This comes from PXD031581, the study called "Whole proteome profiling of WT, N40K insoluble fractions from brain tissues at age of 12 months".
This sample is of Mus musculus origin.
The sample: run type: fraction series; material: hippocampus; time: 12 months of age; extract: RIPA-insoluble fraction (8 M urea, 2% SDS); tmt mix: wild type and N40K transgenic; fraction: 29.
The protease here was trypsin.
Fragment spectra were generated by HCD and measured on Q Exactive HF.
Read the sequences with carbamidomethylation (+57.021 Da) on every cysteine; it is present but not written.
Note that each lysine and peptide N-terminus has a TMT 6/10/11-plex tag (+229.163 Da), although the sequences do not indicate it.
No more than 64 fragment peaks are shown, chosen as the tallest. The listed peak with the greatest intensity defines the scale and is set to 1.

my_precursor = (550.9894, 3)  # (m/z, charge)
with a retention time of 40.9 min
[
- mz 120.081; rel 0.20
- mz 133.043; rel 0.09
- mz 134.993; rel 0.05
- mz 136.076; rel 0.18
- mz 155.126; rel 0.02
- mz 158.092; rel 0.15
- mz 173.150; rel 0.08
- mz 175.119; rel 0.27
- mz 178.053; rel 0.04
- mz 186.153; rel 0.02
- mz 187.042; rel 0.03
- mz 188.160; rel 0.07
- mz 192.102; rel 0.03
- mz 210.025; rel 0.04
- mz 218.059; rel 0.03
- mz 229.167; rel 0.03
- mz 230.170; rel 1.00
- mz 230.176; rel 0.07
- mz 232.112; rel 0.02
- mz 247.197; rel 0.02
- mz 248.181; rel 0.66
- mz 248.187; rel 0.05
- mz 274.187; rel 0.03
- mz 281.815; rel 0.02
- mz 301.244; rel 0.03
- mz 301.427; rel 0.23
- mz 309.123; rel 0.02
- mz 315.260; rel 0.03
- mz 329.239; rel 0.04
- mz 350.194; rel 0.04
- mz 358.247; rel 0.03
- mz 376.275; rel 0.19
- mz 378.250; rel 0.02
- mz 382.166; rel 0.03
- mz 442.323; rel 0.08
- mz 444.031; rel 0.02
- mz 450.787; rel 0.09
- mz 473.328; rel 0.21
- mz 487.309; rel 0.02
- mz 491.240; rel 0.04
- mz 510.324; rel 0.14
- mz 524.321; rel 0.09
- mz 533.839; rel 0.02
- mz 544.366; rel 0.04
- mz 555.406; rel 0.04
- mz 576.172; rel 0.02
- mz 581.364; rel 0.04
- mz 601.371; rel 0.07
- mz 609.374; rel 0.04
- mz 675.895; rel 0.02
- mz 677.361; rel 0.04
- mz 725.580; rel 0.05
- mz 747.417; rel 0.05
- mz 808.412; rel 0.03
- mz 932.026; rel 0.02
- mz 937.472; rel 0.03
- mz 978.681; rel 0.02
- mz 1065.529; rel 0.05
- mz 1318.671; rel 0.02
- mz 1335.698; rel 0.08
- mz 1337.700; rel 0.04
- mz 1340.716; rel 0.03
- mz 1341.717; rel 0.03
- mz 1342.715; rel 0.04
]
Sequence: KQGAGFLGCVR
Estimated confidence: firm
Competing matches: none
Mods: only the fixed ones
Calculated mass: 1649.9441 Da
Precursor mass error: +1.4 ppm
Bonds covered: 8 of 10
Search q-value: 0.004
Annotation:
[
- mz 120.081; rel 0.20; id Imm-F
- mz 133.043; rel 0.09; id Imm-C(cam)
- mz 134.993; rel 0.05; id n/a
- mz 136.076; rel 0.18; id n/a
- mz 155.126; rel 0.02; id n/a
- mz 158.092; rel 0.15; id y1-NH3
- mz 173.150; rel 0.08; id n/a
- mz 175.119; rel 0.27; id y1
- mz 178.053; rel 0.04; id n/a
- mz 186.153; rel 0.02; id n/a
- mz 187.042; rel 0.03; id n/a
- mz 188.160; rel 0.07; id n/a
- mz 192.102; rel 0.03; id n/a
- mz 210.025; rel 0.04; id n/a
- mz 218.059; rel 0.03; id n/a
- mz 229.167; rel 0.03; id n/a
- mz 230.170; rel 1.00; id whole tag
- mz 230.176; rel 0.07; id n/a
- mz 232.112; rel 0.02; id n/a
- mz 247.197; rel 0.02; id n/a
- mz 248.181; rel 0.66; id n/a
- mz 248.187; rel 0.05; id n/a
- mz 274.187; rel 0.03; id y2
- mz 281.815; rel 0.02; id n/a
- mz 301.244; rel 0.03; id n/a
- mz 301.427; rel 0.23; id n/a
- mz 309.123; rel 0.02; id n/a
- mz 315.260; rel 0.03; id n/a
- mz 329.239; rel 0.04; id n/a
- mz 350.194; rel 0.04; id n/a
- mz 358.247; rel 0.03; id b2^2
- mz 376.275; rel 0.19; id n/a
- mz 378.250; rel 0.02; id n/a
- mz 382.166; rel 0.03; id n/a
- mz 442.323; rel 0.08; id n/a
- mz 444.031; rel 0.02; id n/a
- mz 450.787; rel 0.09; id b5^2
- mz 473.328; rel 0.21; id n/a
- mz 487.309; rel 0.02; id n/a
- mz 491.240; rel 0.04; id y4
- mz 510.324; rel 0.14; id n/a
- mz 524.321; rel 0.09; id b6^2
- mz 533.839; rel 0.02; id n/a
- mz 544.366; rel 0.04; id n/a
- mz 555.406; rel 0.04; id n/a
- mz 576.172; rel 0.02; id n/a
- mz 581.364; rel 0.04; id n/a
- mz 601.371; rel 0.07; id n/a
- mz 609.374; rel 0.04; id b8^2
- mz 675.895; rel 0.02; id n/a
- mz 677.361; rel 0.04; id n/a
- mz 725.580; rel 0.05; id n/a
- mz 747.417; rel 0.05; id n/a
- mz 808.412; rel 0.03; id y7
- mz 932.026; rel 0.02; id n/a
- mz 937.472; rel 0.03; id n/a
- mz 978.681; rel 0.02; id n/a
- mz 1065.529; rel 0.05; id n/a
- mz 1318.671; rel 0.02; id n/a
- mz 1335.698; rel 0.08; id n/a
- mz 1337.700; rel 0.04; id n/a
- mz 1340.716; rel 0.03; id n/a
- mz 1341.717; rel 0.03; id n/a
- mz 1342.715; rel 0.04; id n/a
]